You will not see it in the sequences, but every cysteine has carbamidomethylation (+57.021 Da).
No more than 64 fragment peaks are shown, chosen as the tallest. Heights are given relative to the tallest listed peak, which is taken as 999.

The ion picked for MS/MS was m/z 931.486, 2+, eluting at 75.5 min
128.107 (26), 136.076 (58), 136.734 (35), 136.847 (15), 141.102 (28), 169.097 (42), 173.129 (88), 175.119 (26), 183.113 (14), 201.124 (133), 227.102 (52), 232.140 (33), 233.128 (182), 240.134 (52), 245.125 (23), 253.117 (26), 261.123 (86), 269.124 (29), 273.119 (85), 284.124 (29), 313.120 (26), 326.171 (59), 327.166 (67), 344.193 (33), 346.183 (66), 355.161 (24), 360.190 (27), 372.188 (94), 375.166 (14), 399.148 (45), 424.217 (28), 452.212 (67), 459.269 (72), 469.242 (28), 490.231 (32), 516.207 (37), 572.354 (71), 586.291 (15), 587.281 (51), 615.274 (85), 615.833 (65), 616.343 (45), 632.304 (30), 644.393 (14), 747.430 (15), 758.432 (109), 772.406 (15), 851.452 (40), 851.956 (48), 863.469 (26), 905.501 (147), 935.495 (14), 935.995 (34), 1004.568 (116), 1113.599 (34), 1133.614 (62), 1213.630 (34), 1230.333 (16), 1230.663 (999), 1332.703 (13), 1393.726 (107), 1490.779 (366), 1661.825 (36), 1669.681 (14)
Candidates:
- VTGNPYPEVFWLINGR	0.99
Modified residues: none
Intensity explained: 80%
Bond coverage: 13 of 15
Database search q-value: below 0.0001
Protein: Titin (sls, Q9I7U4)
Position in protein: 395-410
Identified fragments:
128.107 26 unassigned
136.076 58 imm Y
136.734 35 unassigned
136.847 15 unassigned
141.102 28 unassigned
169.097 42 unassigned
173.129 88 a2
175.119 26 y1
183.113 14 b2-H2O
201.124 133 b2
227.102 52 int. PE
232.140 33 y2
233.128 182 int. PY-CO
240.134 52 b3-H2O
245.125 23 unassigned
253.117 26 unassigned
261.123 86 int. PY
269.124 29 int. GNP
273.119 85 int. TGN
284.124 29 unassigned
313.120 26 unassigned
326.171 59 int. PEV
327.166 67 unassigned
344.193 33 a4
346.183 66 y3
355.161 24 b4-NH3
360.190 27 unassigned
372.188 94 b4
375.166 14 int. NPY
399.148 45 unassigned
424.217 28 unassigned
452.212 67 b5-NH3
459.269 72 y4
469.242 28 b5
490.231 32 unassigned
516.207 37 unassigned
572.354 71 y5
586.291 15 int. PYPEV
587.281 51 unassigned
615.274 85 b6-NH3
615.833 65 y10^2+
616.343 45 unassigned
632.304 30 b6
644.393 14 unassigned
747.430 15 unassigned
758.432 109 y6
772.406 15 int. PEVFWL
851.452 40 unassigned
851.956 48 unassigned
863.469 26 unassigned
905.501 147 y7
935.495 14 unassigned
935.995 34 unassigned
1004.568 116 y8
1113.599 34 unassigned
1133.614 62 y9
1213.630 34 y10-NH3
1230.333 16 unassigned
1230.663 999 y10
1332.703 13 unassigned
1393.726 107 y11
1490.779 366 y12
1661.825 36 unassigned
1669.681 14 unassigned

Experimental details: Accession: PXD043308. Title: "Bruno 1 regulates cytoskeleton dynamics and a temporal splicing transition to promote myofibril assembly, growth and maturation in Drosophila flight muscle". Organism: Drosophila melanogaster. Experimental condition: material: flight muscle. enzyme=trypsin. Mass spectrometer Q Exactive HF, fragmentation HCD.